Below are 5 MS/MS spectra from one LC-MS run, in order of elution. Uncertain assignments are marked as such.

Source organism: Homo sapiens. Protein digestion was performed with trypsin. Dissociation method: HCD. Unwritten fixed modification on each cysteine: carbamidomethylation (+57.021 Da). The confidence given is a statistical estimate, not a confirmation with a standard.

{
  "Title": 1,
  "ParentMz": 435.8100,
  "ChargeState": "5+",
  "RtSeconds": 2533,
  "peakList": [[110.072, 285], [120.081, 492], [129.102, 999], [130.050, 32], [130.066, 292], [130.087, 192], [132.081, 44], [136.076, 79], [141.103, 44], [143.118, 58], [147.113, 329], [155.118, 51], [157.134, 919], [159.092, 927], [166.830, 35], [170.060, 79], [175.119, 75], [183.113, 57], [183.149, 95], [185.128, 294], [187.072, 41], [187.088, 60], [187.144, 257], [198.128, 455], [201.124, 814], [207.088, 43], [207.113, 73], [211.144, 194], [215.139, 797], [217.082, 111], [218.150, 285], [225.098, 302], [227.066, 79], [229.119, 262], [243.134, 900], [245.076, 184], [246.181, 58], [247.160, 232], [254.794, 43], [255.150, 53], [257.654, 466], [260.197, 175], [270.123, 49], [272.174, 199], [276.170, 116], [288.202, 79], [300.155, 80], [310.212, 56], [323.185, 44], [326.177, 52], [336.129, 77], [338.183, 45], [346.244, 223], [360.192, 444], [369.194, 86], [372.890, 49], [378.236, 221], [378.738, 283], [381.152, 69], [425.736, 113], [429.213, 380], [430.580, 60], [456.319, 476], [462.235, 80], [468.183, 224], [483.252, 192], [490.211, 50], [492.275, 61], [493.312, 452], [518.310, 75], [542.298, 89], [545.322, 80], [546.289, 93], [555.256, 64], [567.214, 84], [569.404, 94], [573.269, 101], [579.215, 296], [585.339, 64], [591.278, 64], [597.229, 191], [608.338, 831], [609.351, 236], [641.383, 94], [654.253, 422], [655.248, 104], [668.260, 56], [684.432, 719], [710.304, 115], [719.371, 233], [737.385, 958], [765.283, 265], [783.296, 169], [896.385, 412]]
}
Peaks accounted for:
147.113	y1
218.150	y2
346.244	y3
493.312	y4
247.160	y4++
608.338	y5
737.385	y6
369.194	y6++
425.736	y7++
483.252	y8++
243.134	b2
429.213	b3
542.298	b4
129.102	y1-H2O
130.087	y1-NH3
201.124	y2-NH3
719.371	y6-H2O
360.192	y6-H2O++
215.139	a2
187.072	int(DA)
207.088	int(SH-H2O)
217.082	int(ES)
225.098	int(SH)
229.119	int(DI)
245.076	int(Q[Deamidated]D)
276.170	int(FK)
300.155	int(ADI)
462.235	int(DFKA)
110.072	immonium H
120.081	immonium F
159.092	immonium W
Candidates:
1) IEWLESHQ[Deamidated]DADIEDFKAK, probable, 85%
2) IEWLESHQDADIEDFKAK with an M+1 precursor, unlikely, 15%
Modifications: deamidation on Q8 | Calculated monoisotopic mass: 2174.0168 Da

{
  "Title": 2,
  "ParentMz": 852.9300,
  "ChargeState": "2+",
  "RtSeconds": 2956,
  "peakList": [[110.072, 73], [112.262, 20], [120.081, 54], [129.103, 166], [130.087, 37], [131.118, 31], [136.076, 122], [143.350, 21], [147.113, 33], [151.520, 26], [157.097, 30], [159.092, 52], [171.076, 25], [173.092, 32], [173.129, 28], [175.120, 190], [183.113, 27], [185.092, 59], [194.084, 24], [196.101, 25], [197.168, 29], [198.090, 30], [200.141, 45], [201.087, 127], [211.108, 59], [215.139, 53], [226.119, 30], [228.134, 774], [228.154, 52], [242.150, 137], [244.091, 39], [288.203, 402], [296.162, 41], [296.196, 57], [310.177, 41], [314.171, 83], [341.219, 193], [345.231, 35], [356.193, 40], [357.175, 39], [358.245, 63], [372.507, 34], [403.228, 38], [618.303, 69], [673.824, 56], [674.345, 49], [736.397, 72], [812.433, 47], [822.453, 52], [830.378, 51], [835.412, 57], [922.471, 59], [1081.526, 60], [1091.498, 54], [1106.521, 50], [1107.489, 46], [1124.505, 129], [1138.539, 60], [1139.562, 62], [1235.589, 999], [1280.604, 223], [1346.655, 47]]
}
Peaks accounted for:
175.120	y1
288.203	y2
403.228	y3
736.397	y6
922.471	y8
1138.539	y10
1235.589	y11
618.303	y11++
228.134	b2
341.219	b3
673.824	y12-H2O++
211.108	b2-NH3
200.141	a2
157.097	int(PS-CO)
173.092	int(EA-CO)
185.092	int(PS)
201.087	int(EA)
357.175	int(NIQ[Deamidated])
136.076	immonium Y
Candidates:
1) LNIQ[Deamidated]PSEADYAVDIR, possible, 60%
2) LNIQPSEADYAVDIR with an M+1 precursor, unlikely, 35%

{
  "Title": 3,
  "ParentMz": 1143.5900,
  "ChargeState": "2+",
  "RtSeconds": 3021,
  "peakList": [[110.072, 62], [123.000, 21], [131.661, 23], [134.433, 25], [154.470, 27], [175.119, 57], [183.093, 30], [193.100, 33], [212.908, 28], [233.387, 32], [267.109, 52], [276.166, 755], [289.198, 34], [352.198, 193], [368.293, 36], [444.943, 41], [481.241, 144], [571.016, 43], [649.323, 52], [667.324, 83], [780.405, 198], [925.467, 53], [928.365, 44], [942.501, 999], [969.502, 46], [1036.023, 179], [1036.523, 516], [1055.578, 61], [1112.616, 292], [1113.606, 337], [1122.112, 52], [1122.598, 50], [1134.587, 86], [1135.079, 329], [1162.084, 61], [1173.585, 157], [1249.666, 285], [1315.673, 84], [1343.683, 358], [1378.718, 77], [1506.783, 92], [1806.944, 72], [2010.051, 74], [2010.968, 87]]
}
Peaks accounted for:
175.119	y1
276.166	y2
942.501	y9
1055.578	y10
1112.616	y11
1249.666	y12
1036.023	y18++
352.198	b3
481.241	b4
667.324	b5
780.405	b6
1036.523	b8
1173.585	b9
1343.683	b11
2010.051	b18
925.467	y9-NH3
1134.587	precursor-NH3++
267.109	int(HE)
110.072	immonium H
1135.079	precursor-NH3++ isotope
Candidates:
1) TLHEWLQQHGIPGLQGVDTR with an M+1 precursor, probable, 90%
Modifications: none | Calculated monoisotopic mass: 2284.1713 Da

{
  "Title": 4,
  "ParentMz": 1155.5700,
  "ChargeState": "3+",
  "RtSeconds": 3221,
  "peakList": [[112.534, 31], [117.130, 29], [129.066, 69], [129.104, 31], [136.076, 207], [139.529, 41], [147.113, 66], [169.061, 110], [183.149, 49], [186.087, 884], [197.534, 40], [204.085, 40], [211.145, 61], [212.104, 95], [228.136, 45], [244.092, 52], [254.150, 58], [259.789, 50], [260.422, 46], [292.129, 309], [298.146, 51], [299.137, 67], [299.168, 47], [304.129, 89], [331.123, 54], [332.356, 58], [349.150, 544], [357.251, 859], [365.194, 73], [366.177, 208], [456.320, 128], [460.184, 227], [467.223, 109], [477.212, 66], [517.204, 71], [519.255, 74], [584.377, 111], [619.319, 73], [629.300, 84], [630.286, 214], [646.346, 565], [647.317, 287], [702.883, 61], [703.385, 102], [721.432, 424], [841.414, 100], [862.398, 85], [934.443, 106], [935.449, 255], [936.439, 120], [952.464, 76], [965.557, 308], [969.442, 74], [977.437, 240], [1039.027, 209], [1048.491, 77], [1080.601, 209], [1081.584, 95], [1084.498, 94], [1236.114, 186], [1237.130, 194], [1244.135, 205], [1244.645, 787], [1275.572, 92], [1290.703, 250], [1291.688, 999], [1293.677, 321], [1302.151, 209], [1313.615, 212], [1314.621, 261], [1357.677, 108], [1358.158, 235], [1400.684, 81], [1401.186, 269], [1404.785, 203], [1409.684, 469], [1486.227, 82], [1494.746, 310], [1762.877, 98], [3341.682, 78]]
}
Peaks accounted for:
147.113	y1
357.251	y3
456.320	y4
584.377	y5
721.432	y6
965.557	y8
1080.601	y9
1291.688	y11
646.346	y11++
1404.785	y12
702.883	y12++
1762.877	y15
1039.027	y18++
1244.645	y22++
1302.151	y23++
1409.684	y25++
1494.746	y27++
186.087	b2
349.150	b3
477.212	b4
647.317	b6
862.398	b8
977.437	b9
1275.572	b12
129.104	y1-H2O
1236.114	y22-NH3++
1357.677	y24-NH3++
1400.684	y25-H2O++
1401.186	y25-NH3++
1486.227	y27-NH3++
169.061	b2-NH3
460.184	b4-NH3
517.204	b5-NH3
629.300	b6-H2O
630.286	b6-NH3
619.319	a6
183.149	int(LP-CO)
211.145	int(LP)
212.104	int(PN)
228.136	int(NL)
244.092	int(QD)
292.129	int(QY)
299.137	int(PNS)
365.194	int(HQV)
136.076	immonium Y
703.385	y12++ isotope
Candidates:
1) GQYQGLSQDPNSLSNLDQDLPNN[Deamidated]MIHQVPIK, probable, 90%
2) GQYQGLSQDPNSLSNLDQDLPN[Deamidated]NMIHQVPIK, unlikely, 5%
Modifications: deamidation on N23 | Calculated monoisotopic mass: 3463.6678 Da

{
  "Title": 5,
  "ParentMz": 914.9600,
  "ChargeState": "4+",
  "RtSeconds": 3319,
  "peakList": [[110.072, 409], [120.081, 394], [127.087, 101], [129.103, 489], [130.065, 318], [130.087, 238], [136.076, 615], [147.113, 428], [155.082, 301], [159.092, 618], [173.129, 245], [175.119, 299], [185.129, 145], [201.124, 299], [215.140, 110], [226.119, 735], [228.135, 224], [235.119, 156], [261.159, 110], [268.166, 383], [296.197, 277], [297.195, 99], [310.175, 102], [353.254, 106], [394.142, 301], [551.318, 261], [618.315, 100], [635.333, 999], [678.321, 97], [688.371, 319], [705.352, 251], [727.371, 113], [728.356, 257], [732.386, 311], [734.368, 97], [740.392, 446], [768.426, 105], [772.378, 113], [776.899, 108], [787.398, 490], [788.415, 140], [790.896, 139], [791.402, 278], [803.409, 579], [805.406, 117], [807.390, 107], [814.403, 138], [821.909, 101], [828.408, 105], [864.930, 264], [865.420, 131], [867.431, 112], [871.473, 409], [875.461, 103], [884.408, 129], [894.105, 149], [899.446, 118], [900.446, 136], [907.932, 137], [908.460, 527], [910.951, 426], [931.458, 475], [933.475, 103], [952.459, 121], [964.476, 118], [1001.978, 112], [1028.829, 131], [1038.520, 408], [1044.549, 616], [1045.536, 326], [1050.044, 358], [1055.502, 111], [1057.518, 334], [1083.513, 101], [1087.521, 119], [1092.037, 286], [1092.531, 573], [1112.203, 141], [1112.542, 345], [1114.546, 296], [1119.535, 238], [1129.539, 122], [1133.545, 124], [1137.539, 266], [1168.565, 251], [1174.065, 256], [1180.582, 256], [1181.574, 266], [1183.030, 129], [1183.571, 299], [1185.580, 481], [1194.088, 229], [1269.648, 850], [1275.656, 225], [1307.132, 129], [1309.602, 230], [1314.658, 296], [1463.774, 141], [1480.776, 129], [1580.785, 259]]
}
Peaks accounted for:
147.113	y1
551.318	y5
688.371	y6
803.409	y7
931.458	y8
1044.549	y9
1269.648	y11
635.333	y11++
864.930	y15++
1038.520	y18++
201.124	b2
1314.658	b11
1580.785	b13
790.896	b13++
964.476	b16++
1057.518	b18++
705.352	b18+++
734.368	b19+++
1194.088	b20++
1137.539	b29+++
129.103	y1-H2O
130.087	y1-NH3
296.197	b3-H2O
899.446	b15-NH3++
1092.037	b19-H2O++
1092.531	b19-NH3++
1185.580	b20-NH3++
173.129	a2
185.129	int(IA)
215.140	int(TL)
226.119	int(PQ)
235.119	int(PH)
261.159	int(LF)
110.072	immonium H
120.081	immonium F
159.092	immonium W
791.402	b13++ isotope
Candidates:
1) VTLFLHNNEVFHEPHIADSWPQLQDHFSAVK with an M+1 precursor, probable, 90%
Modifications: none | Calculated monoisotopic mass: 3654.8008 Da